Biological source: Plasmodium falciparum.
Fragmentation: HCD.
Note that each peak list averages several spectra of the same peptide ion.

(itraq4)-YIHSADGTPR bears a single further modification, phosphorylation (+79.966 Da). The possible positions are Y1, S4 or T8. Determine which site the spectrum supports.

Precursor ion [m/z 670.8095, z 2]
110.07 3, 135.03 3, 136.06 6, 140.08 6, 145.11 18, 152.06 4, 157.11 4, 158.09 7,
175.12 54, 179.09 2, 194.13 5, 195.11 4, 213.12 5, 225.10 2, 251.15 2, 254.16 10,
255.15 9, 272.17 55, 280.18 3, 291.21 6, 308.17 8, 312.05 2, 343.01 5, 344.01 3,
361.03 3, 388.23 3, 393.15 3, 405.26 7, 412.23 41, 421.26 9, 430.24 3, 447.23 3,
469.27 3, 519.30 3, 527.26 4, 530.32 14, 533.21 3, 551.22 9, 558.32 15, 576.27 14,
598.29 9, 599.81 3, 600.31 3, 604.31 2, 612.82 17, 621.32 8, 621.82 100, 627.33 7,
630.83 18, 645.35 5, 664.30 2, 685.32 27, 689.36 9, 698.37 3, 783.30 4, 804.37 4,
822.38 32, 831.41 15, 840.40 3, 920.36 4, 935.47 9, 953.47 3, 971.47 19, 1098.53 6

For b_4 at 645.35 and b_6 at 831.41, T8 gives a match and placement on S4 gives none. On the basis of b_2 at 421.26, b_3 at 558.32 and b_6 at 831.41, the site that fits is T8, not Y1. The site is T8: (itraq4)-YIHSADGT(ph)PR.

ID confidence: near certain, 99%
Labelled peaks: 110.07 = immonium H, 145.11 = tag ion, 157.11 = y_1-H2O, 158.09 = y_1-NH3, 175.12 = y_1, 225.10 = int(HS), 251.15 = int(IH), 254.16 = y_2-H2O, 255.15 = y_2-NH3, 272.17 = y_2, 280.18 = a_1, 308.17 = b_1, 412.23 = y_4-H3PO4, 421.26 = b_2, 527.26 = y_5-H3PO4, 530.32 = a_3, 558.32 = b_3, 598.29 = y_6-H3PO4, 621.82 = precursor-H3PO4²⁺, 627.33 = b_4-H2O, 645.35 = b_4, 685.32 = y_7-H3PO4, 698.37 = b_5-H2O, 783.30 = y_7, 822.38 = y_8-H3PO4, 831.41 = b_6, 920.36 = y_8, 935.47 = y_9-H3PO4, 971.47 = b_8-H3PO4